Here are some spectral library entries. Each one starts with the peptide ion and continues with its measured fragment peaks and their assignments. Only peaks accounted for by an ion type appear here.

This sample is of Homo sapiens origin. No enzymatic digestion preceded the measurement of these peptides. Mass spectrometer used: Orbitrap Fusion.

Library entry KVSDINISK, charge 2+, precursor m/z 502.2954
	(101.108 55) "a1"
	(129.103 1000) "y1-H2O"
	(130.087 97) "y1-NH3"
	(147.113 151) "y1"
	(200.176 41) "a2"
	(210.161 58) "b2-H2O"
	(211.145 46) "b2-NH3"
	(216.135 79) "y2-H2O"
	(228.171 60) "b2"
	(234.145 323) "y2"
	(302.136 64) "VSD internal"
	(315.167 34) "NIS internal"
	(316.151 106) "SDI internal"
	(341.219 33) "INI internal"
	(343.162 72) "DIN internal"
	(347.230 141) "y3"
	(412.221 31) "b4-H2O"
	(413.205 50) "b4-NH3"
	(415.221 32) "VSDI internal"
	(430.195 382) "SDIN internal"
	(430.230 94) "b4"
	(444.247 54) "y4-NH3"
	(461.274 189) "y4"
	(493.782 91) "prec-NH3(2+)"
	(515.321 29) "a5"
	(543.317 73) "b5"
	(574.355 286) "y5"
	(640.333 183) "b6-NH3"
	(657.357 196) "b6"
	(689.385 89) "y6"
	(742.449 54) "a7"
	(753.419 29) "b7-NH3"
	(758.406 64) "y7-H2O"
	(770.443 80) "b7"
	(776.417 938) "y7"
	(857.475 55) "b8"
	(875.486 466) "y8"
	(1003.583 223) "prec"
P(correct): 99%